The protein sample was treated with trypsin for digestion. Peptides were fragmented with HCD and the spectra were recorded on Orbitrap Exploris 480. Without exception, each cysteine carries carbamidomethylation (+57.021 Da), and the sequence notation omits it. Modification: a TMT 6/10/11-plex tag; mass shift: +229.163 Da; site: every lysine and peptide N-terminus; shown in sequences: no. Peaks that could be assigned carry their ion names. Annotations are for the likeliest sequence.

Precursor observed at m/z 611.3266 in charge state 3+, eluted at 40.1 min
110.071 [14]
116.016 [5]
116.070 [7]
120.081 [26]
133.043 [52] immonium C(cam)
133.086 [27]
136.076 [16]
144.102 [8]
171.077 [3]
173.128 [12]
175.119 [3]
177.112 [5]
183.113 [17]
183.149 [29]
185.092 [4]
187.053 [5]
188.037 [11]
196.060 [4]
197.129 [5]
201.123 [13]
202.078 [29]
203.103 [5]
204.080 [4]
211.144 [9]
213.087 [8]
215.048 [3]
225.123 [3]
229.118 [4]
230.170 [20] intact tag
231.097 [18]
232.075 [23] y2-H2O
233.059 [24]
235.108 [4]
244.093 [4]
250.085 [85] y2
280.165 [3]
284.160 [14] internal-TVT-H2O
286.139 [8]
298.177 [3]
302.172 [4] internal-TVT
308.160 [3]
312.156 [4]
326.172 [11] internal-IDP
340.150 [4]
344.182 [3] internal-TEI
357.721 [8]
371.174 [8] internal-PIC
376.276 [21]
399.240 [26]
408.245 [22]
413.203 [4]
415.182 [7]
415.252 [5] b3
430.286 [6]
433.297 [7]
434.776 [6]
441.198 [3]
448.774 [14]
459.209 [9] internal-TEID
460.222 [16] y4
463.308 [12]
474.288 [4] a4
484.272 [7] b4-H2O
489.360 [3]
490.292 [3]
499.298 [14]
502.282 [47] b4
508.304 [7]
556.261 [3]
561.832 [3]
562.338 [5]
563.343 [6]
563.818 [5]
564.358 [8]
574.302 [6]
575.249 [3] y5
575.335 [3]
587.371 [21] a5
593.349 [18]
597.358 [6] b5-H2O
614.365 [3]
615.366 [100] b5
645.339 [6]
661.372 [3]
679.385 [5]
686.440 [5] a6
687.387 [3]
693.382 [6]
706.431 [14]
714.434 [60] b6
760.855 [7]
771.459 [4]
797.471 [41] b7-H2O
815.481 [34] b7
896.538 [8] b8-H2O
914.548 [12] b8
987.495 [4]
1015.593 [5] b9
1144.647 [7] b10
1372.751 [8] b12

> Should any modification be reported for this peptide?
Negative.

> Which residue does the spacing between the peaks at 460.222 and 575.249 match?
Gap 115.027: aspartate (D), residue mass 115.027.

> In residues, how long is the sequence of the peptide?
Residue count: 16.

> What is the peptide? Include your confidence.
GAGSIVTVTEIDPICA, secure

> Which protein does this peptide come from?
Adenosylhomocysteinase (ahcY, A0AAD1DUZ9, Chryseobacterium indologenes), residues 239 to 254 (other genes whose proteins hold it: 1).

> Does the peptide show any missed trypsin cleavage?
There are none.

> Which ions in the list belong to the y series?
y2, y4 and y5.